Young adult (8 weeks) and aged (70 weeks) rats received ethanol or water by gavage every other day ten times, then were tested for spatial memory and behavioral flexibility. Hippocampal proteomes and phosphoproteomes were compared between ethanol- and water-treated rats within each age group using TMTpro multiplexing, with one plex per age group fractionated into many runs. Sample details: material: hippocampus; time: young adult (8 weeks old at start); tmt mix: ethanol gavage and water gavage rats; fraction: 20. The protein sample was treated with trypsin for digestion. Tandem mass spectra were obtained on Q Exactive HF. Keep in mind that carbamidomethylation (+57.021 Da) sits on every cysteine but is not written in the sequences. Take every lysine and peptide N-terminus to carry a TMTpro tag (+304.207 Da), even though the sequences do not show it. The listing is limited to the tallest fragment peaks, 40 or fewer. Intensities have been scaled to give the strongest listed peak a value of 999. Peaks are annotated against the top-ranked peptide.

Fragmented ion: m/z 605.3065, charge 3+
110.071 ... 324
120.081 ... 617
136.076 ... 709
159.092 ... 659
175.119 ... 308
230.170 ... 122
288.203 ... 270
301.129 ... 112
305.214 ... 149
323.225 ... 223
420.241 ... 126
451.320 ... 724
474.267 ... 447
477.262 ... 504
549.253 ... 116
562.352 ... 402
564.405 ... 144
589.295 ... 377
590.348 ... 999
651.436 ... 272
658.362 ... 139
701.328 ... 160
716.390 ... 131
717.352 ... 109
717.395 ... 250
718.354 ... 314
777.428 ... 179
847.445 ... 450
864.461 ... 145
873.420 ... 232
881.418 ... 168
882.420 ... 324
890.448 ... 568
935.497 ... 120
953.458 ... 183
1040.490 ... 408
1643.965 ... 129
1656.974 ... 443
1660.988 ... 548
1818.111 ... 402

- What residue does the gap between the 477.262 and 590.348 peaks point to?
  Spacing 113.086 -> leucine or isoleucine (L/I), residue mass 113.084.

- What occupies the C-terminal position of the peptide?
  Arginine (R).

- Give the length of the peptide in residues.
  The peptide is 13 residues long.

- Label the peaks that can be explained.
  y1 at 175.12, y2 at 288.20, y4 at 474.27, y5 at 589.30, y6 at 717.35, b1 at 420.24, b2 at 477.26, b3 at 590.35, a3 at 562.35, immonium Y at 136.08, immonium W at 159.09, whole tag at 305.21

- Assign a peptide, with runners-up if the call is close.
  DGLWSAYQDGELR [almost certain]

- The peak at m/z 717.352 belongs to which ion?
  Ion: y6. m/z: 717.352. Corresponds to the last 6 residues (QDGELR), charge 1+.

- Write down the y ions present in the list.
  y1, y2, y4, y5 and y6.

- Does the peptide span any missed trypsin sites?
  Zero.

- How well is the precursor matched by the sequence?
  Theoretical m/z = 605.3062, thus error = +0.5 ppm.